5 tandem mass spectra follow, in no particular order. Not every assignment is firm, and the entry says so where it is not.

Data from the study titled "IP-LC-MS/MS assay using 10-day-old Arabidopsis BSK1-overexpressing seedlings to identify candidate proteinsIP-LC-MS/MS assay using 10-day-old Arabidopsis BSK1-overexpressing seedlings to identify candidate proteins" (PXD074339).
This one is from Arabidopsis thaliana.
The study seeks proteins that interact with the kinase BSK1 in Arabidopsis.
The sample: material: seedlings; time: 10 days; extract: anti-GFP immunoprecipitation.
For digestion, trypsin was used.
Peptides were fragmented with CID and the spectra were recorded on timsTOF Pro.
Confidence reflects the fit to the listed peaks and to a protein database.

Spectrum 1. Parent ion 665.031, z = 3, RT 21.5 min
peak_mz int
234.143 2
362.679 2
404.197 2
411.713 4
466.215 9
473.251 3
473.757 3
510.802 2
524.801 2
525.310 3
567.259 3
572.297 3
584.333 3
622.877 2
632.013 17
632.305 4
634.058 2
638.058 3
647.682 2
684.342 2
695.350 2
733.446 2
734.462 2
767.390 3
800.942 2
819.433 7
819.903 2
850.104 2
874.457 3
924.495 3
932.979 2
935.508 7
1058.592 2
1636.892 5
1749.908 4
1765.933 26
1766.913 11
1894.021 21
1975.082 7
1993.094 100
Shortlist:
1) VKEGDH(cam)VIIGQC(cam)RPLSK	25%
2) VKEGD(cam)HVIIGQC(cam)RPLSK	10%
Peak labels (first sequence):
  1993.094 precursor
  1765.933 y(15)
  1894.021 y(16)
  632.013 y(16)(3+)
  935.508 b(8)
  1636.892 y(14)
  411.713 b(7)(2+)
  874.457 y(15)-H2O(2+)
  473.251 y(8)(2+)
  234.143 y(2)
  1058.592 y(9)
  524.801 b(9)(2+)

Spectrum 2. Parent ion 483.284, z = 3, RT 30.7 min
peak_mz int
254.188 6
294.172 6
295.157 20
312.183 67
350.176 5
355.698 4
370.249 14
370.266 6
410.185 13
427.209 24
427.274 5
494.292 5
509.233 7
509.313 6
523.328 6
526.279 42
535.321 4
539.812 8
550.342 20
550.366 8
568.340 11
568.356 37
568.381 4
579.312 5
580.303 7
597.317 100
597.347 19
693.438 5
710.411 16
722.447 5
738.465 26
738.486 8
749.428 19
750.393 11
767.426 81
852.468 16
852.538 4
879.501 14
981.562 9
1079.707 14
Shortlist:
1) (cam)-KLAPTIGIAVDHR	65%
2) K(cam)LAPTIGIAVDHR	10%
Peak labels (first sequence):
  597.317 y(5)
  767.426 y(7)
  312.183 y(2)
  526.279 y(4)
  568.356 b(5)
  738.465 b(7)
  427.209 y(3)
  550.342 b(5)-H2O
  295.157 y(2)-NH3
  710.411 y(6)
  370.249 b(3)
  410.185 y(3)-NH3
  750.393 y(7)-NH3
  981.562 y(9)
  539.812 y(10)(2+)
  294.172 y(2)-H2O
  579.312 y(5)-H2O

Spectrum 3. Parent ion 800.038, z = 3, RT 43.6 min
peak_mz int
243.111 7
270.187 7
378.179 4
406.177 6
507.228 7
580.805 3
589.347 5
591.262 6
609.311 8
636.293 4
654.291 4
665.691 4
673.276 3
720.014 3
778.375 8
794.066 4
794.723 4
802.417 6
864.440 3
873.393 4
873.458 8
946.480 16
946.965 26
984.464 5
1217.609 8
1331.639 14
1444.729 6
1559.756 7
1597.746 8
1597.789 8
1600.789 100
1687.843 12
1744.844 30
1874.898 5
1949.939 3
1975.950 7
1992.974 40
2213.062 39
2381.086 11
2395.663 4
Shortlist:
1) (cam)-GAGYTFGQDISEQFNHTNNLK	35%
Peak labels:
  1992.974 y(17)
  2213.062 y(19)
  1744.844 y(15)
  1331.639 y(11)
  1687.843 y(14)
  507.228 b(5)
  243.111 b(3)
  1559.756 y(13)
  1975.950 y(17)-NH3
  1444.729 y(12)
  406.177 b(4)
  1874.898 y(16)-NH3
  589.347 y(5)
  654.291 b(6)
  378.179 a(4)
  636.293 b(6)-H2O

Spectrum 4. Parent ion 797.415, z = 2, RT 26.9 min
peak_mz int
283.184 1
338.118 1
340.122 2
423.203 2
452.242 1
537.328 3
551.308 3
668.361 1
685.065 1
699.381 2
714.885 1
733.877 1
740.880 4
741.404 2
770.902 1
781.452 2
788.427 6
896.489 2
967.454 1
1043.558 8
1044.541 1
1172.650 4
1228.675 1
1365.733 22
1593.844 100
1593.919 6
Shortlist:
1) IDH(cam)KFDLMYAKR	25%
2) IDHK(cam)FDLMYAKR	10%
Peak labels (first sequence):
  1593.844 precursor
  1365.733 y(10)
  740.880 y(11)(2+)
  423.203 b(3)
  781.452 y(6)
  668.361 y(5)

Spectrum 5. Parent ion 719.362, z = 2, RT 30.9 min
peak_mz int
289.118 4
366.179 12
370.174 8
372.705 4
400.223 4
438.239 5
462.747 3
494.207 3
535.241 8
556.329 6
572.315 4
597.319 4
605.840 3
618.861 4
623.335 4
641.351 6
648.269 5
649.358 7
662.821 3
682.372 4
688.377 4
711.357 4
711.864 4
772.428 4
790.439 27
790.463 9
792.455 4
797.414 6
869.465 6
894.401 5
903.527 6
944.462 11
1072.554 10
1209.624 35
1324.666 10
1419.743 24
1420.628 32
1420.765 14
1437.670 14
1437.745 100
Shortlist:
1) IDHKFDLMYAK(cam)	45%
2) IDHKFDLM(cam)YAK	20%
Peak labels (first sequence):
  1209.624 y(9)
  366.179 b(3)
  944.462 y(7)
  1324.666 y(10)
  1072.554 y(8)
  370.174 b(6)-NH3(2+)
  641.351 b(5)
  869.465 b(7)
  438.239 y(3)
  682.372 y(5)
  623.335 b(5)-H2O
  662.821 y(10)(2+)